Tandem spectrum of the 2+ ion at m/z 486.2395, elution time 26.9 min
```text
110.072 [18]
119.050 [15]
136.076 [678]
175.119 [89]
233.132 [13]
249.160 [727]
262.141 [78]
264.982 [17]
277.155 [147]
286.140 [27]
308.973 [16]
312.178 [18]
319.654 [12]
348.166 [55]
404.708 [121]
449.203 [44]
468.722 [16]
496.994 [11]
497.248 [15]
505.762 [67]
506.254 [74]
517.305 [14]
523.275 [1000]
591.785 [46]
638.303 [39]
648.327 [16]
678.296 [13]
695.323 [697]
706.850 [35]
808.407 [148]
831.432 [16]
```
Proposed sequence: YLGDPNHR (0.99)
Mods: none; Elemental formula: C42H62N14O13; Calculated monoisotopic mass: 970.4621 Da; Explained intensity: 91%; Bond coverage: 6 of 7; Organism: Homo sapiens; Measured neutral mass: 970.464 Da; Order not shown by the fragments: P5-N6
Peak annotations: 110.072 imm H; 136.076 imm Y; 175.119 y(1); 249.160 a(2); 262.141 y(4)²⁺; 277.155 b(2); 286.140 int(LGD); 312.178 y(2); 319.654 y(5)²⁺; 348.166 y(6)²⁺; 404.708 y(7)²⁺; 449.203 b(4); 523.275 y(4); 638.303 y(5); 678.296 y(6)-NH3; 695.323 y(6); 808.407 y(7)

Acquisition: The sample is from Homo sapiens. The digestion used trypsin. Fragmentation | HCD.